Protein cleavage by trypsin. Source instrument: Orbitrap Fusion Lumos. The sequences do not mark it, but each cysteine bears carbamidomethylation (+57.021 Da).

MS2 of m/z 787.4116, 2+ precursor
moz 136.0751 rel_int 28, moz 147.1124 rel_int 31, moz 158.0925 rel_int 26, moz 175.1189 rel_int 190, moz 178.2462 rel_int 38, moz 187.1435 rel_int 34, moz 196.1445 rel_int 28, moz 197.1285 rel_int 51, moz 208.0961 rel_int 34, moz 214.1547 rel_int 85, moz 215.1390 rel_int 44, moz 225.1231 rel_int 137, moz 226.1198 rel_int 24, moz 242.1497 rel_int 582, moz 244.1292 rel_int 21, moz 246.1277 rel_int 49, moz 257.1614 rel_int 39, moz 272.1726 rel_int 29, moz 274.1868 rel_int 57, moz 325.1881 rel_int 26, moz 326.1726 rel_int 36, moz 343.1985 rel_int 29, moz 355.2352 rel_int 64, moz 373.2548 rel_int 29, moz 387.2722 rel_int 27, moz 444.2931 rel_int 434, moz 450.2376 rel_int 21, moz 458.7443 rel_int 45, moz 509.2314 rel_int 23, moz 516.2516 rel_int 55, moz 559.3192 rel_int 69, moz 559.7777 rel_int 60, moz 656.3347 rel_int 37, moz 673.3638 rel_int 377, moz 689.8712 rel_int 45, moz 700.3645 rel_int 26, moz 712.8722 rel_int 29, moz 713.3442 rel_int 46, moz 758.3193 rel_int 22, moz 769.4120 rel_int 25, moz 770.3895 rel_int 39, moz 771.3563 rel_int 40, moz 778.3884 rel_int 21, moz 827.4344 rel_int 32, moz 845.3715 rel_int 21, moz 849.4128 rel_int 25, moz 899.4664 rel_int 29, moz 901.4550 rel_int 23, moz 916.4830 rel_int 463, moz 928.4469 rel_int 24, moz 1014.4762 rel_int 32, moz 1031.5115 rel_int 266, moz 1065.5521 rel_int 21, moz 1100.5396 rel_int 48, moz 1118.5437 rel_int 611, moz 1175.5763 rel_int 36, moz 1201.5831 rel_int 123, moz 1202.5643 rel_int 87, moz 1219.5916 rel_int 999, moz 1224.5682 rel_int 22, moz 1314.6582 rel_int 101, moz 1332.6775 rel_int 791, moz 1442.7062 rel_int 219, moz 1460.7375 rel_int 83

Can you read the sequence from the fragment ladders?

With m/z 787.4116 and charge 2+, the precursor has a neutral mass of 1572.809 Da.

y series | from C-terminus | start H2O + H+ (19.018):
y1 175.1189: +156.1011 = R
y2 274.1868: +99.0679 = V
y3 373.2548: +99.0680 = V
y4 444.2931: +71.0383 = A
y5 559.3192: +115.0261 = D
y6 673.3638: +114.0446 = N
y8 916.4830: +243.1192 = maybe D + K, or G + W, or R + S; order not shown
y9 1031.5115: +115.0285 = D
y10 1118.5437: +87.0322 = S
y11 1219.5916: +101.0479 = T
y12 1332.6775: +113.0859 = L/I
y13 1460.7375: +128.0600 = Q
Delta (MH+ - last y): 113.08 = L/I

From the N-terminus, the b series, with one proton (1.007) as its origin:
b2 242.1497: +241.1424 = maybe L/I + Q; order not shown
b3 355.2352: +113.0855 = L/I
b ion 901.4550: +546.2198 = an open gap

Combined: LQLTSD(243.1192 Da)NDAVVR. These steps give only the mass of each gap. L stands for leucine or isoleucine, which have the same mass.

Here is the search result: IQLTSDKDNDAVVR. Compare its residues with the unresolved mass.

243.1192: KD, 243.122 by calculation
The whole peptide comes to 1572.811 Da, against 1572.809 measured.

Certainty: 99%
Peak annotations: 158.0925 is y(1)-NH3+, 175.1189 is y(1)+, 187.1435 is internal LT-CO, 197.1285 is internal LT-H2O, 214.1547 is a(2)+, 215.1390 is internal LT, 225.1231 is b(2)-NH3+, 242.1497 is b(2)+, 244.1292 is internal DK, 257.1614 is y(2)-NH3+, 274.1868 is y(2)+, 325.1881 is internal QLT-H2O, 343.1985 is internal QLT, 355.2352 is b(3)+, 373.2548 is y(3)+, 444.2931 is y(4)+, 450.2376 is y(8)-NH3++, 458.7443 is y(8)++, 559.3192 is y(5)+, 559.7777 is y(10)++, 656.3347 is y(6)-NH3+, 673.3638 is y(6)+, 700.3645 is b(13)++, 769.4120 is b(7)-NH3+, 771.3563 is y(7)-NH3+, 899.4664 is y(8)-NH3+, 901.4550 is b(8)+, 916.4830 is y(8)+, 1014.4762 is y(9)-NH3+, 1031.5115 is y(9)+, 1100.5396 is y(10)-H2O+, 1118.5437 is y(10)+, 1201.5831 is b(11)+, 1202.5643 is y(11)-NH3+, 1219.5916 is y(11)+, 1314.6582 is y(12)-H2O+, 1332.6775 is y(12)+, 1442.7062 is y(13)-H2O+, 1460.7375 is y(13)+